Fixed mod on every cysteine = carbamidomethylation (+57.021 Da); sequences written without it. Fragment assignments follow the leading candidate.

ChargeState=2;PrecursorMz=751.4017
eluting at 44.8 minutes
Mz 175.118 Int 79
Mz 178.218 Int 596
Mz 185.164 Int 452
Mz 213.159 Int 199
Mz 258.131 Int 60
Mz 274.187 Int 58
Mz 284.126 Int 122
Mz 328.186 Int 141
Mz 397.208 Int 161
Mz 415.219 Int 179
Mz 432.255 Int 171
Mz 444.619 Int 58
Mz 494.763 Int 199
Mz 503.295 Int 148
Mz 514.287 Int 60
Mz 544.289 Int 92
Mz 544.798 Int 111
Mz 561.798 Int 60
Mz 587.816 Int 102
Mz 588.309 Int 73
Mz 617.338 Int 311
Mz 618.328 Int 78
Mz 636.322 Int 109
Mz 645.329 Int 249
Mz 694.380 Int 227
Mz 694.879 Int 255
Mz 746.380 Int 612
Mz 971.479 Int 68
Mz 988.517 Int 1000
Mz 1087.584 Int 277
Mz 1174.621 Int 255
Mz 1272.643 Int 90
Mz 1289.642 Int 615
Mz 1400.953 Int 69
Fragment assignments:
  988.517 y8+
  1289.642 y11+
  746.380 y7+
  185.164 a2+
  617.338 y6+
  1087.584 y9+
  1174.621 y10+
  645.329 y11++
  213.159 b2+
  494.763 y8++
  415.219 b4+
  432.255 y4+
  397.208 b4-H2O+
  503.295 y5+
  328.186 b3+
  636.322 y11-H2O++
  587.816 y10++
  544.289 y9++
  175.118 y1+
  971.479 y8-NH3+
  514.287 b5+
  274.187 y2+
Best hit: LVDSVK[GG]ENAGTVR (near certain)
Mods: a diglycine remnant of ubiquitin on K6
Elemental formula: C62H108N20O23
Explained intensity: 75%
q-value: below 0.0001
Protein: Protein pelota homolog (PELO, Q9BRX2)
Protein's organism: Homo sapiens
Neutral mass: 1500.789 Da
Residues whose order the peaks leave open: L1-V2, G10-T11

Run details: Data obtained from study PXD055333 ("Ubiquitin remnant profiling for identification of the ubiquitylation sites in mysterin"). Material from Homo sapiens was analysed. HEK293T lysates trypsin-digested; K-ε-GG ubiquitin remnant peptides enriched (PTMScan kit); EASY-nLC 1200 C18 120-min gradient; Orbitrap Fusion Lumos DDA, HCD 30%. Sample details: strain: HEK293T; material: cells; genotype: mysterin RZ finger mutant (H4509A) overexpression; extract: K-ε-GG ubiquitin remnant peptide enrichment. The protein sample was treated with trypsin for digestion. Instrument: Orbitrap Fusion Lumos, HCD.